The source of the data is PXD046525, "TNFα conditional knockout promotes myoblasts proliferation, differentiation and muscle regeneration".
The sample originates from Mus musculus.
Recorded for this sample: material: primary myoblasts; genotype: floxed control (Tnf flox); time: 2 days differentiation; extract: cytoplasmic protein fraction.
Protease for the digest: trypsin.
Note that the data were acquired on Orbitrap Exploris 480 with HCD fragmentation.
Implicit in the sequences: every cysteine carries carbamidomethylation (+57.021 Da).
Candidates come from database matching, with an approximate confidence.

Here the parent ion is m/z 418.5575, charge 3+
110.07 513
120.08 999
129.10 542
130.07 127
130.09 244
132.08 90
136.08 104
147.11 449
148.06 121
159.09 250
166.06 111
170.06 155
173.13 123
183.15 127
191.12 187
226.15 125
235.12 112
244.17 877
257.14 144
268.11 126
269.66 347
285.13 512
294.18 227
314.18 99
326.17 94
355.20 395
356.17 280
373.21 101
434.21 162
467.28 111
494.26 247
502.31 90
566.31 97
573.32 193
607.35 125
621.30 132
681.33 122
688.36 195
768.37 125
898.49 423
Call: AFHPIDSLEPK - very high, 99%
Intensity explained: 70%; Cleavages seen: 7 of 10; Source protein: AP-3 complex subunit beta-1 (Ap3b1, Q9Z1T1); Species: Mus musculus; Precursor neutral mass: 1252.651 Da; Stretches of unproven order: A1-H3, P4-I5
Assignments: 110.07 imm. H | 120.08 imm. F | 129.10 y1-H2O | 130.09 y1-NH3 | 147.11 y1 | 191.12 a2 | 226.15 y2-H2O | 235.12 internal HP | 244.17 y2 | 257.14 internal FH-CO | 285.13 internal FH | 326.17 internal PID | 355.20 y3-H2O | 356.17 b3 | 373.21 y3 | 566.31 b5 | 573.32 y5 | 681.33 b6 | 688.36 y6 | 768.37 b7 | 898.49 y8